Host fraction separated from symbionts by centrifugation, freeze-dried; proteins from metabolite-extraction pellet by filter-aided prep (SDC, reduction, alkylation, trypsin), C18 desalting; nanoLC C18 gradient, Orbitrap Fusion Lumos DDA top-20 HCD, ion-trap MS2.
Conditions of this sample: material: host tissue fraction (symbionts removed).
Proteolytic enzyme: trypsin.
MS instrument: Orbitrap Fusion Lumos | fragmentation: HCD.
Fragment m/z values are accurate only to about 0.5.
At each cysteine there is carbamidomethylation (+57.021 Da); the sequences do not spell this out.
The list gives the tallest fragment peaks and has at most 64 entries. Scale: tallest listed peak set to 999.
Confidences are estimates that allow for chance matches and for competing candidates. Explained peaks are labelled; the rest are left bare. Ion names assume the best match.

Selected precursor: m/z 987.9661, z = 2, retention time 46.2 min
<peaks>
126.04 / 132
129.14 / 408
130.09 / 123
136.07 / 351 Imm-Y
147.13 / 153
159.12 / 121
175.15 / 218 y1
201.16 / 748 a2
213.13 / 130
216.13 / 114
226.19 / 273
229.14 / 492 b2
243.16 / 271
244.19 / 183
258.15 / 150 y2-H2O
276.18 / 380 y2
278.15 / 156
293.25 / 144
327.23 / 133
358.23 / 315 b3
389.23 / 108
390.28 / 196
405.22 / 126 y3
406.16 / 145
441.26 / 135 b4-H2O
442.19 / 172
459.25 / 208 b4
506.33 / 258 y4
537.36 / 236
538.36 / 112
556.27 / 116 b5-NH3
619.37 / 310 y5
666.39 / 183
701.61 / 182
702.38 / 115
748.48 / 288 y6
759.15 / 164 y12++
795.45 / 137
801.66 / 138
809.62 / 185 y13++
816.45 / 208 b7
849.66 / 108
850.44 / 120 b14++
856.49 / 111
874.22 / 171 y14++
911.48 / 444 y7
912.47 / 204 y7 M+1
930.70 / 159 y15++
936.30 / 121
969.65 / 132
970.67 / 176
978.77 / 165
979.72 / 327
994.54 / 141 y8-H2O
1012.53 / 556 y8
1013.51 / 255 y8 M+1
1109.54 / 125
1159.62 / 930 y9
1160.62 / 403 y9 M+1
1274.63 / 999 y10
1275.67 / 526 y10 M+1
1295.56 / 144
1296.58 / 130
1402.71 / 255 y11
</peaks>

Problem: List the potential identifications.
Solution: DIETNKDFTYEITETR, 0.99

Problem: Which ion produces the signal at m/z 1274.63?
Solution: Peak m/z 1274.63 -> y10: the last 10 residues (DFTYEITETR), charge 1+.